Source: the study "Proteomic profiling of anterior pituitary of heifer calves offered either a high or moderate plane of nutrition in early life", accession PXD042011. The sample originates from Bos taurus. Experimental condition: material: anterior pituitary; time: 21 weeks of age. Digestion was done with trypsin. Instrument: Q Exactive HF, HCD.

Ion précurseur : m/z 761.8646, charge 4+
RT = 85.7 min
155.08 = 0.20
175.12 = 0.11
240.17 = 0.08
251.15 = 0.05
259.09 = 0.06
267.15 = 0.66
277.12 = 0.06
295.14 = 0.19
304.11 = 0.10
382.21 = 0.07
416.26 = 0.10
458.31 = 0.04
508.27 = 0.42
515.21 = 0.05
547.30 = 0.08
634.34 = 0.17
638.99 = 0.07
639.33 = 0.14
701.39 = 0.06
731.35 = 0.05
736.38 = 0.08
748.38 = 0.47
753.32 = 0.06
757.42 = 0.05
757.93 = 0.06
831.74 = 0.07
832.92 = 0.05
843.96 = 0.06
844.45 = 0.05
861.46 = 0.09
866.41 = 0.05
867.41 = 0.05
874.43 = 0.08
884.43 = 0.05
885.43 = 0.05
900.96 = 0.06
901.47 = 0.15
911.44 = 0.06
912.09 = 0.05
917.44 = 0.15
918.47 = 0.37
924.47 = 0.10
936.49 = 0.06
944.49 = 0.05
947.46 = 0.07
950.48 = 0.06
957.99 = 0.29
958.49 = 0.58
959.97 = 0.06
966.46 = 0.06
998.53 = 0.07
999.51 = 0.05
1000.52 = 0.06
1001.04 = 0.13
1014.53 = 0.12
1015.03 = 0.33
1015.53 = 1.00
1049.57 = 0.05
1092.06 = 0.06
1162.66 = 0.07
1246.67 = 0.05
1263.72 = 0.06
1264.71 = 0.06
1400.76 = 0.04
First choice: FFEEVNDAAKNDMLERVEETTMQGLK
Probability: 0.60
Not ruled out: none
Measured neutral mass: 3043.429 Da
Marked peaks:
267.15: a2
295.14: b2
832.92: y14(2+)
874.43: y23(3+)
917.44: y24(3+)
947.46: y16(2+)
966.46: y25(3+)
Looks chimeric with: HLDRVDSILLTHIGDDNLPGINSMLQR/4 at m/z 761.40, with y1 175.12, b2 251.15, y3 416.26, y4 547.30, y5 634.34, b6 736.38, y6 748.38, y7 861.46, b8 936.49, y9 1015.53, b10 1162.66